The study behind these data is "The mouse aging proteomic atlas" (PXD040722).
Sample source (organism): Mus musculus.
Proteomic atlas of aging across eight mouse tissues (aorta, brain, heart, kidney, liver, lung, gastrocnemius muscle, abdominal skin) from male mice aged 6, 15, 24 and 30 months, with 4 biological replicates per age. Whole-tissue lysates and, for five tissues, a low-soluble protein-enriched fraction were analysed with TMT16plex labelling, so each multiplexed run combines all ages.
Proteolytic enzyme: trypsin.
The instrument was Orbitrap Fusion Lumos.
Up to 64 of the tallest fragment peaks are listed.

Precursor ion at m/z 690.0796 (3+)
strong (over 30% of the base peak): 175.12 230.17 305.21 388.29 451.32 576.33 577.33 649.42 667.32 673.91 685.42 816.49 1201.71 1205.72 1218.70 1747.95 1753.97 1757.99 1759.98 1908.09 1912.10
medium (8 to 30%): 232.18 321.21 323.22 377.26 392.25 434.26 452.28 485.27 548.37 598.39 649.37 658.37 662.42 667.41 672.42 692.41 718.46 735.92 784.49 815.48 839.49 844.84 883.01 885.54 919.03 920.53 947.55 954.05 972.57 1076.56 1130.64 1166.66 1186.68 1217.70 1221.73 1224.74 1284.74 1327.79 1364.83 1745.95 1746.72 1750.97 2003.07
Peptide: (tmtpro)-SGGK(tmtpro)GTSTVSFK(tmtpro), probability 99%
Calculated monoisotopic mass: 2067.2146 Da; Error: +1.1 ppm; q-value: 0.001; Stretches of unproven order: G2-K4, G5-T6
Fragment annotation: y1 451.32 | intact tag 305.21 | y3 685.42 | b8 1284.74 | b9^2 692.41 | b1 392.25 | y6 972.57 | y2 598.39 | y8 1130.64 | b10^2 735.92 | y5 885.54 | b7-NH3 1166.66 | y3-H2O 667.41 | y4 784.49